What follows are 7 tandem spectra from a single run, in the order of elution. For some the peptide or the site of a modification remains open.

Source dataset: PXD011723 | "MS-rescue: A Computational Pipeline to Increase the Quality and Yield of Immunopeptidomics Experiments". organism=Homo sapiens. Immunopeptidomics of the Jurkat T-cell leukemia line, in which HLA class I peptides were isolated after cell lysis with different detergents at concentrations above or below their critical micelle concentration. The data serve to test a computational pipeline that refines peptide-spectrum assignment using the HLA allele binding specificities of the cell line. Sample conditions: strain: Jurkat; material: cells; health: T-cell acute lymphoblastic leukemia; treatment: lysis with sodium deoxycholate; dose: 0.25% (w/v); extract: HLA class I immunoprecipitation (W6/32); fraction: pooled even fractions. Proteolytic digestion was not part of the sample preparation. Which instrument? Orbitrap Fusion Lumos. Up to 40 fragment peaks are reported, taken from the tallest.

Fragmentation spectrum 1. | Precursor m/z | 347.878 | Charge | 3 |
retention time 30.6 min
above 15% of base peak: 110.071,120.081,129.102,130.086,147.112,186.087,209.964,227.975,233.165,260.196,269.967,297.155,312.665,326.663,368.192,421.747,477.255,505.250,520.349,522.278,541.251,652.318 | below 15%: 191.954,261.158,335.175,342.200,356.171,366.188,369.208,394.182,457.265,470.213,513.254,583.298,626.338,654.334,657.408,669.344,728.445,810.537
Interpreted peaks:
- Imm-H, 110.071
- Imm-F, 120.081
- y1-H2O, 129.102
- y1-NH3, 130.086
- y1, 147.112
- internal-AN, 186.087
- internal-FI-CO, 233.165
- y2, 260.196
- internal-FI, 261.158
- b3-NH3, 297.155
- b6-NH3 2+, 326.663
- b6 2+, 335.175
- precursor-NH3 3+, 342.200
- internal-AHF, 356.171
- b4-NH3, 368.192
- internal-ANAH, 394.182
- y7 2+, 421.747
- y8 2+, 457.265
- internal-NAHF, 470.213
- b5-NH3, 505.250
- y4, 520.349
- b5, 522.278
- b6-NH3, 652.318
- y5, 657.408
- b6, 669.344
- y6, 728.445
Rank 1: KANAHFILK
Assignment confidence: 99%

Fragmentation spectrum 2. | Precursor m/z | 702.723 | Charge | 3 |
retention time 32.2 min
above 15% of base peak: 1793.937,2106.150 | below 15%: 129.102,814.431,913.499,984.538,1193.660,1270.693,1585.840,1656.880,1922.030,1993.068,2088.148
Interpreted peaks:
- y1-H2O, 129.102
- y7, 814.431
- y8, 913.499
- y9, 984.538
- b12, 1193.660
- y12, 1270.693
- y15, 1585.840
- y16, 1656.880
- y17, 1793.937
- y18, 1922.030
- y19, 1993.068
- precursor, 2106.150
Rank 1: LAKHAVSEGTKAVTKYTSSK
Assignment confidence: 90%

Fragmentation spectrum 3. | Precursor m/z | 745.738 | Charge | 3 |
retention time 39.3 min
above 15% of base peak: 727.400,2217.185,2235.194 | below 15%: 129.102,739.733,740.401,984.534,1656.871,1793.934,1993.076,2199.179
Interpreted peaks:
- y1-H2O, 129.102
- precursor-H2O 3+, 739.733
- y9, 984.534
- y16, 1656.871
- y17, 1793.934
- y19, 1993.076
- precursor, 2235.194
Rank 1: ELAKHAVSEGTKAVTKYTSSK
Assignment confidence: 60%
Competing matches: none of these (prob. 40%)

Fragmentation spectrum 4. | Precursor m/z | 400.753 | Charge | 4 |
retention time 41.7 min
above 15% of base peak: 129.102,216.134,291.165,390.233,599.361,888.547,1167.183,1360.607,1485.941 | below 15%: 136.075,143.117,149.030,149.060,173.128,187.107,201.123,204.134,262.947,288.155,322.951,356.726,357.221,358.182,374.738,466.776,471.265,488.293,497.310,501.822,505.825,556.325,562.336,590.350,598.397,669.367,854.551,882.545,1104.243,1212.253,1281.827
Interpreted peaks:
- y2-NH3, 187.107
- y2, 204.134
- y3, 291.165
- b6 2+, 356.726
- internal-SRI, 357.221
- b3, 358.182
- y4, 390.233
- b4, 471.265
- b9-NH3 2+, 497.310
- b9 2+, 505.825
- y6, 590.350
- b5, 599.361
- a8, 854.551
- b8, 882.545
- y9, 888.547
- y14, 1485.941
Rank 1: NSRIKLGLKSLVSKG
Assignment confidence: 50%
Competing matches: NSRIKLGIKSLVSKG (prob. 50%)
The I/L forms fit the peaks equally well.

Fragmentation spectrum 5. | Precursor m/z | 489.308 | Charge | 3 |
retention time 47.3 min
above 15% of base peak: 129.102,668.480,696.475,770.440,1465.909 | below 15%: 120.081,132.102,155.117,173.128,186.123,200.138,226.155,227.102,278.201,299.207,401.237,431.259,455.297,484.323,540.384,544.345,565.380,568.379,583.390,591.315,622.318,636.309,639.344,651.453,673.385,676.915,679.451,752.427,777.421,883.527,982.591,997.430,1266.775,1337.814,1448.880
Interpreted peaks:
- y1, 132.102
- internal-GK, 186.123
- b2, 200.138
- internal-PE, 227.102
- b3, 299.207
- y4, 431.259
- b5, 484.323
- y5, 544.345
- b6-H2O, 565.380
- b6, 583.390
- internal-PELNGK, 639.344
- a7, 668.480
- y6, 673.385
- b7-NH3, 679.451
- b7, 696.475
- y7-H2O, 752.427
- y7, 770.440
- y8, 883.527
- y9, 982.591
- y12, 1266.775
- y13, 1337.814
- precursor, 1465.909
Rank 1: KAVGKVIPELNGKL
Assignment confidence: 99%

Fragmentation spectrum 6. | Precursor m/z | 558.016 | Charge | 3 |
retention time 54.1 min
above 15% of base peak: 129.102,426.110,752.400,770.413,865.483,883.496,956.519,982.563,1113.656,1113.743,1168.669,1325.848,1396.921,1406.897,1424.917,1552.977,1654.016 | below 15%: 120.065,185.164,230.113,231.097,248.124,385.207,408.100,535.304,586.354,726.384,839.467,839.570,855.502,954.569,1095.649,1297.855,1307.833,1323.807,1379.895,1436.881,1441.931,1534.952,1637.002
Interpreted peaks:
- y1, 120.065
- y2-H2O, 230.113
- y2-NH3, 231.097
- y2, 248.124
- b8, 839.570
- a13, 1297.855
- b13-H2O, 1307.833
- b13, 1325.848
- a14, 1396.921
- b14-H2O, 1406.897
- b14, 1424.917
- b15-H2O, 1534.952
- b15, 1552.977
Rank 1: KLGLKSLVSKGTLVQT
Assignment confidence: 45%
Competing matches: KLGIKSLVSKGTLVQT (prob. 45%)
The I/L forms fit the peaks equally well.

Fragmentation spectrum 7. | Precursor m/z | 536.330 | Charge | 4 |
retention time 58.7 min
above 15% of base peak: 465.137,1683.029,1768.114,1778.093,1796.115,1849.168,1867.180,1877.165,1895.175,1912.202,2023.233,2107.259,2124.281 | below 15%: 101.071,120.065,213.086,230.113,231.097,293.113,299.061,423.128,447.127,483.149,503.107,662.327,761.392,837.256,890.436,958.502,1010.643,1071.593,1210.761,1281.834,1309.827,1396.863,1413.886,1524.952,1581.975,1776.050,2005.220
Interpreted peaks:
- Imm-Q, 101.071
- y1, 120.065
- y2-H2O, 230.113
- y2-NH3, 231.097
- b9, 1010.643
- b11, 1210.761
- a12, 1281.834
- b12, 1309.827
- b13, 1396.863
- b14, 1524.952
- b15, 1581.975
- b16, 1683.029
- a17, 1768.114
- b17-H2O, 1778.093
- b17, 1796.115
- a18, 1867.180
- b18-H2O, 1877.165
- b18, 1895.175
- b19-H2O, 2005.220
- b19, 2023.233
Rank 1: NSRIKLGLKSLVSKGTLVQT
Assignment confidence: 50%
Competing matches: NSRIKLGIKSLVSKGTLVQT (prob. 50%)
The I/L forms fit the peaks equally well.